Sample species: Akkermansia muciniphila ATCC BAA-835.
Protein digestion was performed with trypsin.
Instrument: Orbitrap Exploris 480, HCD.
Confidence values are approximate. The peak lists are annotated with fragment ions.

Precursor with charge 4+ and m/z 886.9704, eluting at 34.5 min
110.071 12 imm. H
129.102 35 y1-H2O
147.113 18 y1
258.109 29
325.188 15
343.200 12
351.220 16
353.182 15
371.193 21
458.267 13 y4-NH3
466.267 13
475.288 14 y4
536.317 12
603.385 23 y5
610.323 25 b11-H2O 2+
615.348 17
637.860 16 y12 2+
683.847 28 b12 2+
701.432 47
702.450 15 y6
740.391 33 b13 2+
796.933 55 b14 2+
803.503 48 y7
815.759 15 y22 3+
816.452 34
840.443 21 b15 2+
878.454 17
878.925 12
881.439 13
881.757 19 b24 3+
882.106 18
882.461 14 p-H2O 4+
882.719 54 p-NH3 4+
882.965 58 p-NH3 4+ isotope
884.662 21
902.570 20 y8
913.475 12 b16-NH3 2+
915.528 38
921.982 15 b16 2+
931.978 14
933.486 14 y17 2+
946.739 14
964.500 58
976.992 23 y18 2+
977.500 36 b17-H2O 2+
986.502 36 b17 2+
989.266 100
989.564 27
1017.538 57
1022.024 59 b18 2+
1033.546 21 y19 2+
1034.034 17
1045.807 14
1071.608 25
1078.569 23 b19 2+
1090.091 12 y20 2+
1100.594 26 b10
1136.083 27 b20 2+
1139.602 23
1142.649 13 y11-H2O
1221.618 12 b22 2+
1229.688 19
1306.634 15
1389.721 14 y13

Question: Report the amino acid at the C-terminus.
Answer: That is lysine (K).

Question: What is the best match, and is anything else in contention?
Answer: SMANGLRELKHELLSYEAIDNGNSVTVKQSIK
Chance of being right: 0.99
Also possible: none close

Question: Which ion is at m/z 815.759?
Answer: The peak at m/z 815.759 belongs to y22 3+, i.e. the last 22 residues (HELLSYEAIDNGNSVTVKQSIK), charge 3+.

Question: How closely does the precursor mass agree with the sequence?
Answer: Theory gives m/z 886.9662; the error is then +4.8 ppm.

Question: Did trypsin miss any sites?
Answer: Missed cleavages: 3; C-terminal to R7, K10 and K28.